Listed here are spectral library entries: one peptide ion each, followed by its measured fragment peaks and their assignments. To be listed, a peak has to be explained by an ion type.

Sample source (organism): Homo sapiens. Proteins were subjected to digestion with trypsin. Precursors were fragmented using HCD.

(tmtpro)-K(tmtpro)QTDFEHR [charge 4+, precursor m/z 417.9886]
120.080	964	Imm-F
156.592	94	y(2)++
158.092	134	y(1)-NH3
175.119	689	y(1)
249.098	111	internal-EH-H2O
267.108	59	internal-EH
294.648	75	y(4)++
295.150	115	y(2)-NH3
305.213	458	whole tag
312.177	680	y(2)
369.261	999	b(1)++
423.209	158	y(3)-H2O
433.290	310	b(2)++
441.219	364	y(3)
483.813	77	b(3)++
532.814	89	b(4)-NH3++
541.327	384	b(4)++
588.287	485	y(4)
703.313	234	y(5)
804.360	143	y(6)
Assignment confidence: near certain, 99%

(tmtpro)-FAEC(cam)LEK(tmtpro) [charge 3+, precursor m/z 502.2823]
120.080	94	Imm-F
201.087	48	internal-AE
215.139	43	internal-LE-CO
226.163	27	y(1)++
243.133	37	internal-LE
281.679	87	y(2)-H2O++
290.080	36	internal-EC(cam)
305.213	257	whole tag
424.286	174	a(1)
451.318	853	y(1)
452.281	719	b(1)
495.323	86	a(2)
523.318	876	b(2)
562.350	258	y(2)-H2O
580.361	872	y(2)
624.366	185	a(3)
652.361	999	b(3)
693.444	212	y(3)
784.396	240	a(4)
812.391	469	b(4)
853.475	30	y(4)
925.474	39	b(5)
Assignment confidence: near certain, 99%